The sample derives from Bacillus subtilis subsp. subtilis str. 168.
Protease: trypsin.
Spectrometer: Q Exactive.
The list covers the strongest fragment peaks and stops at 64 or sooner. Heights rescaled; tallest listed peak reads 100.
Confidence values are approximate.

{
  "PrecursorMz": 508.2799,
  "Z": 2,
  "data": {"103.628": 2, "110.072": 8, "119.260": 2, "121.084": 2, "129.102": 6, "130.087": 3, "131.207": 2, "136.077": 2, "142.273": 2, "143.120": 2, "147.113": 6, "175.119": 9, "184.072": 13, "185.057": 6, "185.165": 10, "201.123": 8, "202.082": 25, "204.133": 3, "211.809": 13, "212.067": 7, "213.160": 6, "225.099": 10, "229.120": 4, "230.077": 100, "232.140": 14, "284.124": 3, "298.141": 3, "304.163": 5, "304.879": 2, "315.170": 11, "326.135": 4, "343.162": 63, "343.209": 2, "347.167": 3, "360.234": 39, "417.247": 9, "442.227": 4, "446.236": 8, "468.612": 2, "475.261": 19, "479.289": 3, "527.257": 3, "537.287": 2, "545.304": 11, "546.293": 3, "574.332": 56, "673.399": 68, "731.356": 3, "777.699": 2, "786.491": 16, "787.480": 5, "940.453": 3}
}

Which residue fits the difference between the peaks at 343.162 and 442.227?
Gap 99.065: valine (V), residue mass 99.068.

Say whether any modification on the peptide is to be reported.
The answer is no.

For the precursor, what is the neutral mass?
M = (m/z − 1.00728) × 2 = 1014.545 Da.

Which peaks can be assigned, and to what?
ion	m/z
y1-H2O	129.102
y1-NH3	130.087
y1	147.113
int. IV-CO	185.165
int. DI-CO	201.123
a2	202.082
b2-H2O	212.067
int. IV	213.160
int. DI	229.120
b2	230.077
a3	315.170
b3-NH3	326.135
b3	343.162
y3-NH3	343.209
y3	360.234
b4	442.227
y4	475.261
y5	574.332
y6	673.399
y7	786.491

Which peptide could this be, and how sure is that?
NDIVVDGRK
ID confidence: 99%

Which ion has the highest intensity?
m/z 230.077 is labelled b2, which refers to the first 2 residues (ND), charge 1+.